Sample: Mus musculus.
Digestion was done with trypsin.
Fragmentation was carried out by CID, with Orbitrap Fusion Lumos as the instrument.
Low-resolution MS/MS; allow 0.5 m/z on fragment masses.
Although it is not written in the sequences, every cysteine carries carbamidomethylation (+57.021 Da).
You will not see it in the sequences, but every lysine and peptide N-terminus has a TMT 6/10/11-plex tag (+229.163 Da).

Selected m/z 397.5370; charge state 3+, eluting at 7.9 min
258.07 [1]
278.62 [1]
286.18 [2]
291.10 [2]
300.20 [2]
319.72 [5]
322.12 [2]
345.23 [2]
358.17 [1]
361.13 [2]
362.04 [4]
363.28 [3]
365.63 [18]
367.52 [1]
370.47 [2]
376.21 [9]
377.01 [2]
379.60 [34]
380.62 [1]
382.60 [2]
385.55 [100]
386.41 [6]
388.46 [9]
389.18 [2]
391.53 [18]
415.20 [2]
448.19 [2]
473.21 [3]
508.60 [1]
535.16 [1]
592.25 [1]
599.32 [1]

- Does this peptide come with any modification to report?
  No modification to report.

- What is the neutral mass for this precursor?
  In daltons, 1189.589, from (m/z − 1.00728) × 3.

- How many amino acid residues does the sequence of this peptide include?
  A total of 10 residues.

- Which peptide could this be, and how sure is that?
  QGPSGSSGER (confidence 0.99)

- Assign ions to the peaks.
  319.72: b5-H2O++, 379.60: y8-H2O++, 388.46: y8++, 391.53: parent-H2O+++, 415.20: b2, 448.19: y4

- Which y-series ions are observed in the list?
  y4 and y8.

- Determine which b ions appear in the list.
  b2.

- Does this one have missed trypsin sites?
  It has none.

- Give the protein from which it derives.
  Collagen alpha-1(I) chain (Col1a1, P11087), residues 974 to 983.